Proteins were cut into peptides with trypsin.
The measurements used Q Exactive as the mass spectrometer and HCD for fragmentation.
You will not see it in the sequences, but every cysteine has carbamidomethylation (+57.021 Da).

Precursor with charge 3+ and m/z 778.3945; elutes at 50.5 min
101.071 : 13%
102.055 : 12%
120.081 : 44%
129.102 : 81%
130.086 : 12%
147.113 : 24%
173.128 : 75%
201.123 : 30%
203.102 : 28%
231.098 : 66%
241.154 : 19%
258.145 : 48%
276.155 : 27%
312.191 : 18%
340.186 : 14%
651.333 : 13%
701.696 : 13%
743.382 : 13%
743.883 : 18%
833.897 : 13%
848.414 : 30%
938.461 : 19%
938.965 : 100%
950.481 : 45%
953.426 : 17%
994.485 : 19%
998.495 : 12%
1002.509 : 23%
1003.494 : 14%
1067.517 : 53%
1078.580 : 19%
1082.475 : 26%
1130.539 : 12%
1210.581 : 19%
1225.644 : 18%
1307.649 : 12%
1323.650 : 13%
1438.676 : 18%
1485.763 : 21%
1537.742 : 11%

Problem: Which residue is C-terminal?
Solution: Lysine, K.

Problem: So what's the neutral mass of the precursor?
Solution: Computed: 2332.162 Da. Method: (m/z − 1.00728) × 3.

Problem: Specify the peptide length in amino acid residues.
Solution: 19 residues long.

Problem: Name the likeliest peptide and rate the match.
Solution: TEVKDFQPYFKGEIFLDEK
Estimated probability: 99%

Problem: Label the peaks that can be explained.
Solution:
129.102	y1-H2O
231.098	b2
258.145	y2-H2O
950.481	y8
120.081	imm. F
848.414	b7
203.102	a2
276.155	y2
147.113	y1
1002.509	y16 2+
1485.763	y12
938.461	y15 2+
1078.580	y9
743.883	y12 2+ isotope
1225.644	y10
651.333	y5
101.071	imm. Q
743.382	y12 2+
701.696	y17 3+
102.055	imm. E
130.086	y1-NH3